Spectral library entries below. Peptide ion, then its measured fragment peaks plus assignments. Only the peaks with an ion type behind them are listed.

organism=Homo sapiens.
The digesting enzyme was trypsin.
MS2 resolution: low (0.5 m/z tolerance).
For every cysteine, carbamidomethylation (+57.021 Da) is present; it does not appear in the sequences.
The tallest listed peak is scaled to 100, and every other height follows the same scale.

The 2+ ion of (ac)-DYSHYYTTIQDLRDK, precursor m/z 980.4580
mz:527.13 int:9 <b4-18> | mz:531.27 int:33 <y4> | mz:690.19 int:10 <b5-18> | mz:774.29 int:10 <y6> | mz:820.38 int:14 <y13(2+)> | mz:841.13 int:28 <b13-17(2+) or b13-18(2+)>
mz:898.32 int:58 <b14-18(2+)> | mz:901.92 int:28 <y14(2+)> | mz:907.62 int:55 <b14(2+)> | mz:971.43 int:100 <precursor-18(2+)> | mz:1252.33 int:19 <y10> | mz:1411.31 int:32 <b11-18>
mz:1429.27 int:15 <b11> | mz:1524.48 int:9 <b12-18> | mz:1639.76 int:11 <y13> | mz:1680.54 int:6 <b13-18>
Confidence: 85%